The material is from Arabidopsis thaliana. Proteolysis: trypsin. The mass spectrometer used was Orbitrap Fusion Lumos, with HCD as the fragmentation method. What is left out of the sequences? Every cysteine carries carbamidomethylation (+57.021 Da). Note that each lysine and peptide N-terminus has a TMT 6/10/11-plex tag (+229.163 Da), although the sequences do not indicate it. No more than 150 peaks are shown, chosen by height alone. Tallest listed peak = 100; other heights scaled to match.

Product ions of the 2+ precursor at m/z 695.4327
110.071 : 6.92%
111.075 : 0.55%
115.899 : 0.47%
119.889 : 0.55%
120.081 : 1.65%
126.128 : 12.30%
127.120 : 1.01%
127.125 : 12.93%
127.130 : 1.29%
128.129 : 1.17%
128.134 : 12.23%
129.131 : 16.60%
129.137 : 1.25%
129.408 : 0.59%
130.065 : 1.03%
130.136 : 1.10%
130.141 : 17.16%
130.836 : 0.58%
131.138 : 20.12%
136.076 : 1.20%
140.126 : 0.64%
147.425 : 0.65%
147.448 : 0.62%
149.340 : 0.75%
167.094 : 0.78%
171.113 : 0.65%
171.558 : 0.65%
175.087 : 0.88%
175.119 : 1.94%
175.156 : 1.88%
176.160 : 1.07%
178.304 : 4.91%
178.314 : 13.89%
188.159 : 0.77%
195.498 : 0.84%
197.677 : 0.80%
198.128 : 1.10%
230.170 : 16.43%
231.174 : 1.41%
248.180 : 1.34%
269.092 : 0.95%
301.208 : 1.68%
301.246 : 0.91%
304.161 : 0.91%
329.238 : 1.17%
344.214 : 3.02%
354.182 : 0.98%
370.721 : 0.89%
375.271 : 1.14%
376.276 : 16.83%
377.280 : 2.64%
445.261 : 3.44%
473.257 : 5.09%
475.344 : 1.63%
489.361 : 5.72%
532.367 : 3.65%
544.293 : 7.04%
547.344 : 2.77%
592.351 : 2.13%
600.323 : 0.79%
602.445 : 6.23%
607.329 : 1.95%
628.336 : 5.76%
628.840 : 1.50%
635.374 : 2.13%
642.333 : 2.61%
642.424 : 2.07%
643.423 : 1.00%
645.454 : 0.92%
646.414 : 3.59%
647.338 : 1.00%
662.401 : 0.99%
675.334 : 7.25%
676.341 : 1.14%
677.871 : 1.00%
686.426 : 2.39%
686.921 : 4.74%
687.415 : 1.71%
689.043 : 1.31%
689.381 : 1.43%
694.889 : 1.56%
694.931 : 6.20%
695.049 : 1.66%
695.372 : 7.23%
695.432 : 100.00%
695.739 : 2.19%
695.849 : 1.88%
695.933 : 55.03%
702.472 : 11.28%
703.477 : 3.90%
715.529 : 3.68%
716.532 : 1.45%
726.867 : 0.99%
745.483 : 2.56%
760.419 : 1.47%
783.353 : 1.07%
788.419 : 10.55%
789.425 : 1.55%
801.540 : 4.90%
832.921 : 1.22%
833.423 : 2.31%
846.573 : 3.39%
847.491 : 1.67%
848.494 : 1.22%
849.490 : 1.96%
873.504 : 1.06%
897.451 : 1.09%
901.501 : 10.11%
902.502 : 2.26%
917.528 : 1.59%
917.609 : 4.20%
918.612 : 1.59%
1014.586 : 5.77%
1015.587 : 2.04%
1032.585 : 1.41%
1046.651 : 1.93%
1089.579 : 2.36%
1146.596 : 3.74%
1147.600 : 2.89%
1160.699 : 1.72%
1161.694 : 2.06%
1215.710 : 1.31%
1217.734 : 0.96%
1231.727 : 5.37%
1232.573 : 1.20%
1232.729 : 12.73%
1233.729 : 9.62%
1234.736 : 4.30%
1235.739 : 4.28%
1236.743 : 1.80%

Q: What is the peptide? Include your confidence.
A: NEAMLLLK, probability 0.99

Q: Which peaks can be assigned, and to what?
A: 695.432 (precursor²⁺); 695.933 (precursor²⁺ 13C); 131.138 (tag reporter); 130.141 (tag reporter); 376.276 (y1); 129.131 (tag reporter); 230.170 (intact tag); 127.125 (tag reporter); 126.128 (tag reporter); 128.134 (tag reporter); 788.419 (b5); 901.501 (b6); 675.334 (b4); 544.293 (b3); 602.445 (y3); 1014.586 (b7); 489.361 (y2); 473.257 (b2); 686.921 (precursor-NH3²⁺); 917.609 (y6); 715.529 (y4); 445.261 (a2); 846.573 (y5); 344.214 (b1); 377.280 (y1 13C); 686.426 (precursor-H2O²⁺); 902.502 (b6 13C); 1015.587 (b7 13C); 1046.651 (y7); 918.612 (y6 13C); 789.425 (b5 13C); 760.419 (a5); 716.532 (y4 13C); 231.174 (intact tag 13C); 127.130 (tag reporter); 129.137 (tag reporter); 128.129 (tag reporter); 676.341 (b4 13C); 130.136 (tag reporter); 873.504 (a6); 127.120 (tag reporter); 647.338 (a4)

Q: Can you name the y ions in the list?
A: y1, y2, y3, y4, y5, y6 and y7.

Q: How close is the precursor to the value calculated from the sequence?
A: Since the calculated m/z is 695.4306, the error works out to +3.0 ppm.